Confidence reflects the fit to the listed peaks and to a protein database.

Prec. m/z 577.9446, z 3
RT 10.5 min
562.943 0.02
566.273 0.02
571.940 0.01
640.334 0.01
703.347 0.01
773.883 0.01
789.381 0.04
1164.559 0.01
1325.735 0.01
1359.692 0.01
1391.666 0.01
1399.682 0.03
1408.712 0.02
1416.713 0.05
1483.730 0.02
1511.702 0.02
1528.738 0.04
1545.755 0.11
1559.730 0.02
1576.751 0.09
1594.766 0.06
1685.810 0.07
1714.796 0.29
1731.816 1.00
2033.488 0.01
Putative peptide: GEEGYIRMARNKGNH - 0.90
Calculated mass: 1730.8271 Da; Error: -8.7 ppm; Matched intensity: 69%; Cleavages seen: 5 of 14; Protein: Cathepsin S (CTSS, P25774); Protein positions: 305-319; Organism: Homo sapiens; Order not shown by the fragments: G1-E2, Y5-K12, G13-N14
Interpreted peaks: 1359.692 = y11, 1416.713 = y12, 1545.755 = y13, 703.347 = b12++, 1576.751 = b14, 1399.682 = y12-NH3, 1528.738 = y13-NH3, 1559.730 = b14-NH3, 571.940 = prec-H2O+++, 1731.816 = prec

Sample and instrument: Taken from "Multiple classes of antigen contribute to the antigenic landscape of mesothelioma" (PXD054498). Species of origin: Homo sapiens. These are peptides measured without any protease digest. The instrument used was Bruker Daltonics timsTOF series.